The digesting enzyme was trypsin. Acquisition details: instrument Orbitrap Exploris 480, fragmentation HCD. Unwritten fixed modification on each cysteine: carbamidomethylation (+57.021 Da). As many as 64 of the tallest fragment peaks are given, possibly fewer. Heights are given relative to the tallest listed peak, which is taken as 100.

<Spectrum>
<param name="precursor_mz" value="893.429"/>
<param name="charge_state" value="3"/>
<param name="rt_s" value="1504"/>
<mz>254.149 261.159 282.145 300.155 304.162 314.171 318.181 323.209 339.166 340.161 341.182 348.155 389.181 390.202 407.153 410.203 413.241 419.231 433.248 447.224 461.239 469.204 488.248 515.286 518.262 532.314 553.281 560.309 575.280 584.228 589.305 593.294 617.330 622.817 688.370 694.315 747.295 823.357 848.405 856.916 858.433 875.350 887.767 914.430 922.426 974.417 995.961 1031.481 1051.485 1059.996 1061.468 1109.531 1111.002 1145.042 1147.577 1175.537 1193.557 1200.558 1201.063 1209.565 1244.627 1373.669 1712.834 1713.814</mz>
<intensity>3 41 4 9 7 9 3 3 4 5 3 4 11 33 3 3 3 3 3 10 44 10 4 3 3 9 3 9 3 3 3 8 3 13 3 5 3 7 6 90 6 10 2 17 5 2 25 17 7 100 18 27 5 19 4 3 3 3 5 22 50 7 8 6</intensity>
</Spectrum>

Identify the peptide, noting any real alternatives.
- FIEAVGAYDPNQEPPKVEFNEER | secure, 99%

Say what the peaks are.
304.162: y2+ | 694.315: y5+ | 823.357: y6+ | 922.426: y7+ | 1147.577: y9+ | 1244.627: y10+ | 622.817: y10++ | 1373.669: y11+ | 1712.834: y14+ | 856.916: y14++ | 914.430: y15++ | 995.961: y16++ | 1031.481: y17++ | 1059.996: y18++ | 1109.531: y19++ | 1145.042: y20++ | 1209.565: y21++ | 261.159: b2+ | 390.202: b3+ | 461.239: b4+ | 560.309: b5+ | 617.330: b6+ | 688.370: b7+ | 848.405: y14-NH3++ | 1051.485: y18-NH3++ | 1200.558: y21-H2O++ | 433.248: a4+ | 532.314: a5+ | 282.145: int EAV-H2O | 300.155: int EAV | 314.171: int IEA | 323.209: int PPK | 340.161: int PNQ | 407.153: int GAYD | 413.241: int IEAV | 469.204: int PNQE | 1201.063: y21-H2O++ isotope

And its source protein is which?
Small ribosomal subunit protein bS16 (rpsP, Q1D6I5), residues 33 to 55.

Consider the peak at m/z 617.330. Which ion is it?
The peak at m/z 617.330 belongs to b6+, i.e. the first 6 residues (FIEAVG), charge 1+.